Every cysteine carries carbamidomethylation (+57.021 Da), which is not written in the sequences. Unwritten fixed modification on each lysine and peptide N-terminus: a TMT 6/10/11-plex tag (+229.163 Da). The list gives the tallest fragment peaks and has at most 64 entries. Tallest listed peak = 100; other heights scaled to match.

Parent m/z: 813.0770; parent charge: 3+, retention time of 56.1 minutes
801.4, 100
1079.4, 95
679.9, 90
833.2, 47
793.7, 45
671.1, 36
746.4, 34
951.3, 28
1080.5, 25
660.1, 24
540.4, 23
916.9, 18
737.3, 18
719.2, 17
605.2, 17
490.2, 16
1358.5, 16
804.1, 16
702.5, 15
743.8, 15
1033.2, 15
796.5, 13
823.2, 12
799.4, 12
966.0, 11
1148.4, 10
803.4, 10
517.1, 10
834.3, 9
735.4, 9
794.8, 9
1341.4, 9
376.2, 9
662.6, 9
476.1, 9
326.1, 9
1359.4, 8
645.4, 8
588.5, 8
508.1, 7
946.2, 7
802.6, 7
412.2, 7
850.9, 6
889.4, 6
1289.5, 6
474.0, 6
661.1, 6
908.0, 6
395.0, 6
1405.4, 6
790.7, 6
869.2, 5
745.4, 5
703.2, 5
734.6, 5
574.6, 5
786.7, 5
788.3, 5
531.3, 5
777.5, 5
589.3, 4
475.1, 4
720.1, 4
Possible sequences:
#1 MNGQYQQPLDSLNNDNK (firm)
PTMs: only the fixed ones
Elemental formula: C97[13C]8H167N27[15N]2O35S
Calculated monoisotopic mass: 2436.2109 Da
Error: -0.7 ppm
Matched intensity: 66%
Source protein: Ubiquitin carboxyl-terminal hydrolase 22 (Usp22, Q5DU02)
Location: 446-462
Observed mass: 2436.209 Da
Residues the ladder does not order: M1-Q4, P8-L9
Fragment ions: 1079.4 (b7+); 679.9 (y10++); 833.2 (y5+); 793.7 (b12-H2O++); 671.1 (y10-H2O++ or y10-NH3++); 746.4 (b11++); 951.3 (b6+); 1080.5 (b7+ iso1); 660.1 (b4+); 916.9 (b14++); 737.3 (b11-H2O++); 719.2 (y4+); 605.2 (y3+); 490.2 (y2+); 1358.5 (y10+); 702.5 (b10++); 743.8 (y11++); 1033.2 (y7+); 823.2 (b5+); 1148.4 (y8+); 517.1 (y7++); 834.3 (y5+ iso1); 376.2 (y1+); 476.1 (b6++); 1359.4 (y10+ iso1); 946.2 (y6+); 850.9 (b13-H2O++); 889.4 (y13++); 1289.5 (b9+); 661.1 (b4+ iso1); 574.6 (y8++); 720.1 (y4+ iso1)

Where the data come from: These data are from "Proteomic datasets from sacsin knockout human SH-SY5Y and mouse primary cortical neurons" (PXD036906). The sample under study is from Mus musculus. The proteins were cleaved with trypsin. The peptide ions were fragmented by CID. Fragments were measured at unit resolution, so match them within 0.5 m/z.